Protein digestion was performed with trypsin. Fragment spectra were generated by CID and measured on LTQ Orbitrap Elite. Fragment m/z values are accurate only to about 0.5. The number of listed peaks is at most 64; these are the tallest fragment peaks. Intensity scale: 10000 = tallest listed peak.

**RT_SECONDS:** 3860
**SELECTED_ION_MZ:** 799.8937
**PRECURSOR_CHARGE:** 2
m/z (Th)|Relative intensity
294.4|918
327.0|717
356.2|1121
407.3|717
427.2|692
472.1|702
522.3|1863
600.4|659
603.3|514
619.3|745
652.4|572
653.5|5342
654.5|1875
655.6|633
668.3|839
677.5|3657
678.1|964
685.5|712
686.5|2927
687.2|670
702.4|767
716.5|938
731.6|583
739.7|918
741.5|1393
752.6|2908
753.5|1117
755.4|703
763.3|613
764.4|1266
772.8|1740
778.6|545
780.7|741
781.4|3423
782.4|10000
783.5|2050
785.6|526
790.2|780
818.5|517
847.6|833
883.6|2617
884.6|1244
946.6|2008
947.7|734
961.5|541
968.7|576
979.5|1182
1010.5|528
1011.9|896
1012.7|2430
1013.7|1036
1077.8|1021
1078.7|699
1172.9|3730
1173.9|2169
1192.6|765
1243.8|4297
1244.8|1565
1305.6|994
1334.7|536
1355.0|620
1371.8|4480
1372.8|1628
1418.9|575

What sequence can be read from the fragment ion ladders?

The neutral mass is 1597.773 Da for the 2+ precursor at m/z 799.8937.

y series (read from the C-terminus; start 19.018, water plus a proton):
y2 294.4: +275.4 = a gap, perhaps C(+57.02) + D, or F + K/Q, or K/Q + M(+15.99)
y3 407.3: +112.9 = L/I
y4 522.3: +115.0 = D
y5 653.5: +131.2 = M
y6 752.6: +99.1 = V
y7 883.6: +131.0 = M
y8 1012.7: +129.1 = E
y9 1172.9: +160.2 = C(+57.02)
y10 1243.8: +70.9 = A
y11 1371.8: +128.0 = K/Q
Remaining mass between the last y ion and MH+: 227.0 = a gap, perhaps A + R, or K/Q + V, or L/I + N

The b ions, taken from the N-terminus, build up from a proton (1.007):
b? 356.2: +355.2 = unidentified residues
b? 427.2: +71.0 = A
b? 716.5: +289.3 = a gap, perhaps C(+57.02) + E
b? 847.6: +131.1 = M
b? 946.6: +99.0 = V
b? 1192.6: +246.0 = a gap, perhaps D + M, or F + V, or M(+15.99) + V
b? 1305.6: +113.0 = L/I
b? 1418.9: +113.3 = L/I
End of the b ladder to MH+ - H2O: 161.9 = unidentified residues

Sequence with mass gaps: [227.0 Da](K/Q)AC(cam)EMVMDLL[161.9 Da]. Leu and Ile weigh the same, so both are written L.

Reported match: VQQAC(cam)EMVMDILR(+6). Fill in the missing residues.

227.0: VQ, 227.127 by calculation
161.9: R(+6), 162.121 by calculation
Total: 1597.772 Da calculated, 1597.773 Da from the precursor.

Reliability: very strong
Marked peaks: y2 294.4, y3 407.3, y4 522.3, y5 653.5, y6 752.6, y7 883.6, y8 1012.7, y9 1172.9, y10 1243.8, y11 1371.8, y11++ 686.5, b3 356.2, b4 427.2, b6 716.5, b7 847.6, b8 946.6, b10 1192.6, b11 1305.6, b12 1418.9, y11-H2O++ 677.5, y12-H2O++ 741.5, y5 iso1 654.5, y6 iso1 753.5, y7 iso1 884.6, b8 iso1 947.7, y8 iso1 1013.7, y9 iso1 1173.9, y10 iso1 1244.8, y11 iso1 1372.8